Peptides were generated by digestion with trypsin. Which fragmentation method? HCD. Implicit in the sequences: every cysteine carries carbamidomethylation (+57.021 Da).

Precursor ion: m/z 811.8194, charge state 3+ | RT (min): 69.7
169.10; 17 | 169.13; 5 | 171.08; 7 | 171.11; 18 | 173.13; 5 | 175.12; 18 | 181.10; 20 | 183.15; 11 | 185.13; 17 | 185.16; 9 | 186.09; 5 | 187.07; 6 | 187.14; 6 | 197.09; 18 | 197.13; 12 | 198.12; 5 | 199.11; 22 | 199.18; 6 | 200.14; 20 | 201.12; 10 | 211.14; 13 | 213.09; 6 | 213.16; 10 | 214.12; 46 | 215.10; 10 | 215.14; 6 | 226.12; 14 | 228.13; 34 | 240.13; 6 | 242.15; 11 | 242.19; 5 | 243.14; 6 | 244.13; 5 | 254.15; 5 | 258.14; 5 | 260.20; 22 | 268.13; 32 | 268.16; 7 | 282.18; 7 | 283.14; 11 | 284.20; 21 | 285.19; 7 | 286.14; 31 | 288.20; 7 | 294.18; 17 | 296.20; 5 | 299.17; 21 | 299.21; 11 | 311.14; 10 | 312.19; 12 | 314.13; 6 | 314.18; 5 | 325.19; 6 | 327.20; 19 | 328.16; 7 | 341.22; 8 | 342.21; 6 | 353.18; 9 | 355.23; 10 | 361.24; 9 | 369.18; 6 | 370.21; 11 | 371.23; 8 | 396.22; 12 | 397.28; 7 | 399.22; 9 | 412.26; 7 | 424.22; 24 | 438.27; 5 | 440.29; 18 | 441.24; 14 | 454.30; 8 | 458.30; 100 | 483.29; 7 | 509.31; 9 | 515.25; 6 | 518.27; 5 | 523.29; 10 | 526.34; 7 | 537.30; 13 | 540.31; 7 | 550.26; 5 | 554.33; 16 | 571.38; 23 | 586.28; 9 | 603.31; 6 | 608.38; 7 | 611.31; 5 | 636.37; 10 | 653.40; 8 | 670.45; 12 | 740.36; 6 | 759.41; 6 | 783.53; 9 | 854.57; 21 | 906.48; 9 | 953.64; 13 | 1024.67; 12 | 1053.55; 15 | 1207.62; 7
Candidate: unidentified
Precursor neutral mass: 2432.436 Da